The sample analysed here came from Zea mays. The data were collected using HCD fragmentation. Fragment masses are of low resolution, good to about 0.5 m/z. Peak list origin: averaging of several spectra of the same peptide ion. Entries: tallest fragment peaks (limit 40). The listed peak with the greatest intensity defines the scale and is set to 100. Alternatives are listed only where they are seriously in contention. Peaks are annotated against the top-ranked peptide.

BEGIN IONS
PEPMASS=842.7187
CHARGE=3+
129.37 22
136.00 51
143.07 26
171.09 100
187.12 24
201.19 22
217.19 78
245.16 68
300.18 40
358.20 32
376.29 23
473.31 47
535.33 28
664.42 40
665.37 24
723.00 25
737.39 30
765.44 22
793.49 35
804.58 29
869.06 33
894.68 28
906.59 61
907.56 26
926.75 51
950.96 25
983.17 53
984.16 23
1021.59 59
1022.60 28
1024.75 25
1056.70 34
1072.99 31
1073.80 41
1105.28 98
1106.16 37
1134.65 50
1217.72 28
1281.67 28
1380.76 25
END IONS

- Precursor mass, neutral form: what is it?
  Mass (neutral) 2525.134 Da, computed as (m/z − 1.00728) × 3.

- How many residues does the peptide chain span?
  20 residues in total.

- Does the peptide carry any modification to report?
  The answer is yes: oxidation on M11.

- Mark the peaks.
  y4 535.33, y5 664.42, y6 793.49, y7 906.59, y8 1021.59, y9 1134.65, y10 1281.67, y11^2+ 723.00, y12^2+ 804.58, y13^2+ 869.06, y14^2+ 926.75, y15^2+ 983.17, y16^2+ 1056.70, y17^2+ 1105.28, y17^3+ 737.39, b3-H2O 300.18, immonium Y 136.00, y7 isotope 907.56, y8 isotope 1022.60

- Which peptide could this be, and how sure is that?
  1. STEPFLDEYYM(ox)LDLEETMRK | very high

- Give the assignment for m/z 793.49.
  m/z 793.49 = y6; the last 6 residues (EETMRK), charge 1+.

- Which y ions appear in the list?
  y4, y5, y6, y7, y8, y9, y10, y11, y12, y13, y14, y15, y16 and y17.